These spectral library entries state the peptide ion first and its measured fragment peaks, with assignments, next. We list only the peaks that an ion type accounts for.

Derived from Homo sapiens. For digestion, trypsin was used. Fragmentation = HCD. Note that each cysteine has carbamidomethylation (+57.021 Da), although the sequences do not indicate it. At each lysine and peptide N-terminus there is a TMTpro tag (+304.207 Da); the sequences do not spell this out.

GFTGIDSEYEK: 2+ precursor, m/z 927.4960
305.215	554	tag ion
362.237	430	b1
451.322	999	y1
481.310	161	a2
509.307	254	b2
580.362	313	y2
610.354	271	b3
667.372	338	b4
743.427	364	y3
752.463	117	a5
780.455	249	b5
895.483	585	b6
959.500	388	y5
1074.523	204	y6
1075.529	255	y6 isotope
1111.563	181	b8
Assignment confidence: 99%

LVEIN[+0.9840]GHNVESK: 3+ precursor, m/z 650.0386
110.071	999	immonium H
167.093	63	int GH-CO
195.088	96	int GH
252.109	78	int HN
305.215	90	tag ion
309.131	56	int GHN
310.114	55	int N[+0.9840]GH
390.305	58	a1
418.300	208	b1
424.157	71	int N[+0.9840]GHN
451.319	172	y1
517.368	212	b2
534.805	224	b7++
538.353	379	y2
591.826	250	b8++
618.416	50	a3
646.411	510	b3
667.396	480	y3
759.495	295	b4
766.465	256	y4
874.521	187	b5
880.507	246	y5
903.547	71	a6
931.543	451	b6
1189.614	55	y8
Assignment confidence: 99%

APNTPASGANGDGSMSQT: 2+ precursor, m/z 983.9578
172.072	40	int NG
212.103	60	int PN
216.098	294	int NT
219.080	50	int SM
230.113	230	y2-H2O
231.098	184	y2-NH3
248.124	94	y2
305.215	117	tag ion
313.151	78	int PNT
317.146	144	y3-H2O
318.129	94	y3-NH3
335.157	48	y3
348.258	199	a1
376.252	999	b1
384.188	40	int NTPA
587.347	253	b3
660.401	170	a4
670.386	101	b4-H2O
688.395	717	b4
856.488	253	b6
925.508	44	b7-H2O
943.515	76	b7
1000.539	98	b8
1071.570	137	b9
1185.621	63	b10
Assignment confidence: 99%

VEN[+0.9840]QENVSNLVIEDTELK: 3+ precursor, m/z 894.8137
202.082	153	int SN
244.093	138	int N[+0.9840]Q
305.215	186	tag ion
315.166	171	int SNL
404.284	319	b1
451.321	999	y1
533.325	331	b2
564.404	656	y2
648.353	363	b3
693.448	204	y3
776.411	469	b4
794.493	209	y4
905.453	367	b5
909.522	220	y5
1019.495	524	b6
1038.565	251	y6
1118.564	285	b7
1151.649	275	y7
1205.598	84	b8
1319.641	156	b9
1432.715	109	b10
Assignment confidence: 98%